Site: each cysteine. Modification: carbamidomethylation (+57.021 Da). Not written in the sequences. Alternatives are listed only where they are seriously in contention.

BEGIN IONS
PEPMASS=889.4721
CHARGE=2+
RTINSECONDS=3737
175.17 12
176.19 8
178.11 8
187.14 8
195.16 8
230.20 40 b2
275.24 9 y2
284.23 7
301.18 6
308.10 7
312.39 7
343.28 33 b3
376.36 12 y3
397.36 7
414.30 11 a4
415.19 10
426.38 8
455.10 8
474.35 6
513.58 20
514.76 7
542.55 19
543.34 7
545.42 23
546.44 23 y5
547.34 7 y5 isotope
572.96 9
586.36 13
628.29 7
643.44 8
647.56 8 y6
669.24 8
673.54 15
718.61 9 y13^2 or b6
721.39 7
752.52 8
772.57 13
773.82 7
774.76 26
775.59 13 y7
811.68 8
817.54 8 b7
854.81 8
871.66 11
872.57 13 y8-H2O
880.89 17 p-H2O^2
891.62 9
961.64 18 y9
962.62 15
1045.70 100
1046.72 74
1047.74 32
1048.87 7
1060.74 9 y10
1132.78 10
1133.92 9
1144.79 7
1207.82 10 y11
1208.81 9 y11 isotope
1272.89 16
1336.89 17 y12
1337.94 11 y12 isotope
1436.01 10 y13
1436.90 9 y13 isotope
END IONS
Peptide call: TQLVEM[Oxidation]VADQTGLTKK (0.99)
Mods: oxidation on M6 | Bonds covered: 11 of 15 | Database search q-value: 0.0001 | Protein's organism: Deinococcus radiodurans

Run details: Protease for the digest: trypsin. Fragmentation by HCD. Fragment masses are of low resolution, good to about 0.5 m/z.